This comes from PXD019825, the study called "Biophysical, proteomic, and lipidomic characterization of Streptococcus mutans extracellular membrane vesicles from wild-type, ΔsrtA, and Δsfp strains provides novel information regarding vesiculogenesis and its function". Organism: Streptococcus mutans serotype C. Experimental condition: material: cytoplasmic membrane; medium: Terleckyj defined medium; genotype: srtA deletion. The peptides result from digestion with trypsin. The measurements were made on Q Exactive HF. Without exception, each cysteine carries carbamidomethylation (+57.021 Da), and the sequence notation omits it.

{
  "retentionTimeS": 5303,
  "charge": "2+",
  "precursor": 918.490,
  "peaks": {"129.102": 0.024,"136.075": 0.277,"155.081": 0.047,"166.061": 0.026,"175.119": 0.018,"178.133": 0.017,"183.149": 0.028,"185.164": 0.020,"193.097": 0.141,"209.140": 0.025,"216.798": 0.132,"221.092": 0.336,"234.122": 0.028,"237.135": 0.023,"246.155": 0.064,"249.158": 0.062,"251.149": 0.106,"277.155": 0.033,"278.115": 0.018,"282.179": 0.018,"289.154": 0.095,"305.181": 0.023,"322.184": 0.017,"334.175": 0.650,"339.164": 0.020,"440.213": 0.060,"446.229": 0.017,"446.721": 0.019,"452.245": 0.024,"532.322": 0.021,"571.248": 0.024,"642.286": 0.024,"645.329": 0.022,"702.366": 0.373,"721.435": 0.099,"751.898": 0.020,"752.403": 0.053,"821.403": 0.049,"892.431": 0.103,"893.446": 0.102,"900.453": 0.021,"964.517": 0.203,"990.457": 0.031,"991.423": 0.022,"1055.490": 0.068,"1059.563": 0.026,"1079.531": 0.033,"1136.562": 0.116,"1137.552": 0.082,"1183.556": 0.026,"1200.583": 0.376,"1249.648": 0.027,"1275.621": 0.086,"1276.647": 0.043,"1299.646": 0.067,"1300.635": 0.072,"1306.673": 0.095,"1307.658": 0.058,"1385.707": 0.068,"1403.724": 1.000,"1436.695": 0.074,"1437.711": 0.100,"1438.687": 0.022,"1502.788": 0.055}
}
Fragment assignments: y3 +GTK 305.181, y4 +F 452.245, y6 +RL 721.435, y9 +AGD 964.517, y10 +D 1079.531, y11 +G 1136.562, y12 +L 1249.648, y13 +G 1306.673, y14 +P 1403.724, y14^2+ 702.366, y15 +V 1502.788, y15^2+ 751.898, b2 +GY 221.092, b3 +I 334.175, y1-18 129.102, y13-17^2+ 645.329, y14-18 1385.707, a2 193.097, internal PG 155.081, internal YI-28 249.158, internal YI 277.155, internal PGLGD 440.213, imm(Y) 136.075
Putative peptide: GYIVPGLGDAGDRLFGTK (confident)
Modified residues: none; Calculated mass: 1834.9577 Da; Share of listed intensity explained: 63%; Source protein: Uracil phosphoribosyltransferase (upp, Q8DST6); Protein's organism: Streptococcus mutans